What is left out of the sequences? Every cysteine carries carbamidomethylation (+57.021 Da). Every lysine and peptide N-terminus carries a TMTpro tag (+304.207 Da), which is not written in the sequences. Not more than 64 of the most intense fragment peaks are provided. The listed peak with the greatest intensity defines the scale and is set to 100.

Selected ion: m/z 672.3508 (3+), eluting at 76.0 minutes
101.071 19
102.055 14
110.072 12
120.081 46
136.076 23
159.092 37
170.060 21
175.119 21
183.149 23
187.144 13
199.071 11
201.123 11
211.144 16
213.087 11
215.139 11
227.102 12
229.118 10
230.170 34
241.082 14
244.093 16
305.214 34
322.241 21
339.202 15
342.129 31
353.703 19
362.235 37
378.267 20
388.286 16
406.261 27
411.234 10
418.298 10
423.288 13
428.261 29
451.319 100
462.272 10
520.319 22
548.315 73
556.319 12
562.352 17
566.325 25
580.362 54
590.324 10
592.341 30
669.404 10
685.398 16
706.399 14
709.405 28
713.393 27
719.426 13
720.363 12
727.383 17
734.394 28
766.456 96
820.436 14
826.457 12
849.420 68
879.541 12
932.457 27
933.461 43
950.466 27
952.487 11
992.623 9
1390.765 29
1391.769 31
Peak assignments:
451.319  y1 +K
580.362  y2 +E
709.405  y3 +E
952.487  y5 +DQ
362.235  b1 +G
548.315  b2 +W
734.394  b3 +W
849.420  b4 +D
950.466  b5 +T
562.352  y2-H2O
820.436  y4-NH3
932.457  b5-H2O
520.319  a2
706.399  a3
101.071  Imm-Q
102.055  Imm-E
159.092  Imm-W
305.214  whole tag
Leading candidate: GWWDTLDQEEK
Confidence: 0.99
Calculated monoisotopic mass: 2014.0293 Da
Share of listed intensity explained: 40%

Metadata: The material is from Arabidopsis thaliana. Digested with trypsin. Fragmentation by HCD; spectra measured on Q Exactive HF.